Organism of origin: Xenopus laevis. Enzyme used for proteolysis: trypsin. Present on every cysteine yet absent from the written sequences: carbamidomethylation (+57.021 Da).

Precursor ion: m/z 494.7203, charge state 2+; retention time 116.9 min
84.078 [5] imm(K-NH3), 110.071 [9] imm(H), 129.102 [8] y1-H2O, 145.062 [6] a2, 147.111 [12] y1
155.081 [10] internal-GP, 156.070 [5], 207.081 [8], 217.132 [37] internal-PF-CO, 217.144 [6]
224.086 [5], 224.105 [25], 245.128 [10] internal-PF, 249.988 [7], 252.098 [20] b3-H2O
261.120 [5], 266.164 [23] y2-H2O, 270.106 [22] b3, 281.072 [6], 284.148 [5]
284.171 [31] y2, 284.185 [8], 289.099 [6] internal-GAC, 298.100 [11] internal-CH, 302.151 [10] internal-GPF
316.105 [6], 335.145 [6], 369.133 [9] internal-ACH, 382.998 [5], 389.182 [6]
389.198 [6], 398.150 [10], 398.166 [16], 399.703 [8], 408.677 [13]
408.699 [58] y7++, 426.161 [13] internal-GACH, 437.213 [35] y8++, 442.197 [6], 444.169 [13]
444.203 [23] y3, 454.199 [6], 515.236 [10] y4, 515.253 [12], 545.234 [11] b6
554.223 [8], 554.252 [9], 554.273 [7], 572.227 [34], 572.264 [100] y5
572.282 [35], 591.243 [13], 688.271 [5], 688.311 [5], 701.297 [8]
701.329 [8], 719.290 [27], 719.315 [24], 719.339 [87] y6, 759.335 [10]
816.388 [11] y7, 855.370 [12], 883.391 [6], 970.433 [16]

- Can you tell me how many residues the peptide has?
  Residues: 9.

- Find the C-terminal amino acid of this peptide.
  Lysine, written K.

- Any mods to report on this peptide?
  No reportable modification.

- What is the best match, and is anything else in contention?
    DGPFGACHK - 0.99